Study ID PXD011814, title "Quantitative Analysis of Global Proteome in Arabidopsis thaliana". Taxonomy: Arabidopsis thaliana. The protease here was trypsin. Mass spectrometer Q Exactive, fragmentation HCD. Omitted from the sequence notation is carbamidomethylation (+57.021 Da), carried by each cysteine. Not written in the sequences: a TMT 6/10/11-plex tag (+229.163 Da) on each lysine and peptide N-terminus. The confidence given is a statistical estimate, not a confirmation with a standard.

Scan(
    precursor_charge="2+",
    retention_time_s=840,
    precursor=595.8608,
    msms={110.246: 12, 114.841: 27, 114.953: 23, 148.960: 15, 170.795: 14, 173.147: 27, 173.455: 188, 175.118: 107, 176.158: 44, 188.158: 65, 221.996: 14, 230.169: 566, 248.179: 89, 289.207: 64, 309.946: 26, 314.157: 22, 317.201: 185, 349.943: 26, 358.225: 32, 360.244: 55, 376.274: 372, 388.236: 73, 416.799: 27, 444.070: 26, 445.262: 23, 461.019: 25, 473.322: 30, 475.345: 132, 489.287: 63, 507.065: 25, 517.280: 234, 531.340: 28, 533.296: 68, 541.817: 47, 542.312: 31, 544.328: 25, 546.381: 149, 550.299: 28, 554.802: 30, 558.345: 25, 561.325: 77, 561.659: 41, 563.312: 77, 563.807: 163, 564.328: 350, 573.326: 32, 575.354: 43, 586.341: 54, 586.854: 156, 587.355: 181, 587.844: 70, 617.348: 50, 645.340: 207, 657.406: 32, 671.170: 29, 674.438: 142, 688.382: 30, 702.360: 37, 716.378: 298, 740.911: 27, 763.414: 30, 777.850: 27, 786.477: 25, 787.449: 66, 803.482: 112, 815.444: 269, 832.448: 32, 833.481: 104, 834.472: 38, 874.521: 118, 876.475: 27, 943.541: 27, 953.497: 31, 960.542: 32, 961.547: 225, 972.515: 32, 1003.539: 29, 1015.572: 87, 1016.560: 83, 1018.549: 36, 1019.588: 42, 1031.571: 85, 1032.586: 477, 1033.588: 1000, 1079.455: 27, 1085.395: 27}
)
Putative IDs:
  SAEQAVK	almost certain, 99%
Elemental formula: C46[13C]8H93N11[15N]2O16
Mass error: -0.2 ppm
Explained intensity: 43%
Backbone bonds with an ion: 6 of 6
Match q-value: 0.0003
Measured neutral mass: 1189.707 Da
Labelled peaks:
| m/z | ion |
|---|---|
| 230.169 | intact tag |
| 376.274 | y1 |
| 716.378 | b5 |
| 815.444 | b6 |
| 517.280 | b3 |
| 645.340 | b4 |
| 317.201 | b1 |
| 587.355 | p-H2O 2+ M+1 |
| 586.854 | p-H2O 2+ |
| 546.381 | y3 |
| 674.438 | y4 |
| 475.345 | y2 |
| 874.521 | y6 |
| 803.482 | y5 |
| 388.236 | b2 |
| 787.449 | a6 |
| 289.207 | a1 |
| 489.287 | a3 |
| 360.244 | a2 |
| 617.348 | a4 |
| 657.406 | y4-NH3 |
| 688.382 | a5 |